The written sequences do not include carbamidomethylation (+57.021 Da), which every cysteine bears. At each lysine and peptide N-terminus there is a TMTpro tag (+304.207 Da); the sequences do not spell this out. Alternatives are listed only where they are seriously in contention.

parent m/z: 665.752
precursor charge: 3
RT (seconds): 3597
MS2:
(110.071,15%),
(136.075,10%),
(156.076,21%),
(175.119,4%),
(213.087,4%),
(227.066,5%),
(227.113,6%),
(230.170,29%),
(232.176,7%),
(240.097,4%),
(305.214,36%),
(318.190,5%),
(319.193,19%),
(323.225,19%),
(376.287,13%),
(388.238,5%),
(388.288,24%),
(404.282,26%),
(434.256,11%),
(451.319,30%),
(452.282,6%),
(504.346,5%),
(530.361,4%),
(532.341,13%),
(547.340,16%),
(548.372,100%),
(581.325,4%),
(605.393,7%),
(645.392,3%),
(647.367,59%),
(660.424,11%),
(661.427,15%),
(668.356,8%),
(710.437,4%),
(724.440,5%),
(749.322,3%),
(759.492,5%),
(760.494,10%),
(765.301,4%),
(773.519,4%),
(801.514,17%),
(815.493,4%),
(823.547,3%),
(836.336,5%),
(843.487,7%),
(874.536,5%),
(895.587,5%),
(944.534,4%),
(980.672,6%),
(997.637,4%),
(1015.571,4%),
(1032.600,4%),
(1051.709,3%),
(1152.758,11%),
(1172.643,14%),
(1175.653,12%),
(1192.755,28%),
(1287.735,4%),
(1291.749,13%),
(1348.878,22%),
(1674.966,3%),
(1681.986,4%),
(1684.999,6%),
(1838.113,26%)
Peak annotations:
- y2, 548.372
- b3, 647.367
- intact tag, 305.214
- y1, 451.319
- b1, 404.282
- y7, 1348.878
- internal-PVTAK, 801.514
- a1, 376.287
- b2, 532.341
- y5, 1152.758
- b5, 843.487
- internal-TAK, 605.393
- y3, 980.672
- b8^2, 724.440
- a2, 504.346
- y2-18, 530.361
- b6, 944.534
- a5, 815.493
- b7, 1015.571
- y4, 1051.709
What it could be:
- VQDPVTAKPK, 0.99
Modified residues: only the fixed ones; Formula: C72[13C]21H158N16[15N]6O24; Monoisotopic mass: 1994.2346 Da; Matched intensity: 48%; Cleavages seen: 8 of 9; Organism: Mus musculus; Measured neutral mass: 1994.234 Da

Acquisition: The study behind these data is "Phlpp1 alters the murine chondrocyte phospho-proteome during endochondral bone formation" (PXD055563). The sample analysed here came from Mus musculus. Recorded for this sample: material: chondrocytes; extract: total protein (unenriched); fraction: 11. Digestion was done with trypsin. Instrument = Orbitrap Fusion Lumos.